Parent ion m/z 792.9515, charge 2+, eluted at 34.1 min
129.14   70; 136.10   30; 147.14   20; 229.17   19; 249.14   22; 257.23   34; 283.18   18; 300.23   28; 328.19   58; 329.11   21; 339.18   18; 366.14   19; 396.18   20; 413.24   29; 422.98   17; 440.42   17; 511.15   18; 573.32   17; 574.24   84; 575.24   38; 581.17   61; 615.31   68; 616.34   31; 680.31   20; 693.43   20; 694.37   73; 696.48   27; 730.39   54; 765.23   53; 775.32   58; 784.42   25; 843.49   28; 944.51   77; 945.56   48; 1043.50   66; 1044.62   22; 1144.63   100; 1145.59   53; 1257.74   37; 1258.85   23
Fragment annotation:
- y1, 147.14
- y6, 615.31
- y7, 730.39
- y8, 843.49
- y9, 944.51
- y10, 1043.50
- y11, 1144.63
- y11(2+), 573.32
- y12, 1257.74
- y14(2+), 693.43
- b4, 257.23
- b5, 328.19
- a5, 300.23
- a6, 413.24
- b2 or y1-18, 129.14
- y2-17 or a4, 229.17
- y6 isotope, 616.34
- y9 isotope, 945.56
- y10 isotope, 1044.62
- y11 isotope, 1145.59
- y12 isotope, 1258.85
Likeliest peptide: AGAGALTVTIDGPSKVK (99%)
Modified residues: none
Monoisotopic mass: 1583.8883 Da
Precursor mass error: +0.1 ppm
Matched intensity: 59%
Cleavages seen: 10 of 16
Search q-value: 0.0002
Measured neutral mass: 1583.888 Da
Order not fixed by the main ion series: A1-A3, G12-V16

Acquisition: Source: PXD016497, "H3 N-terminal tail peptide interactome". The sample was sourced from Xenopus laevis. Experimental condition: material: egg extract; extract: biotinylated H3.3 N-terminal tail peptide pull-down, streptavidin beads. The enzyme used for digestion was trypsin. The peptide ions were fragmented by HCD; the mass spectrometer was Orbitrap Fusion. Fragment tolerance: 0.5 m/z.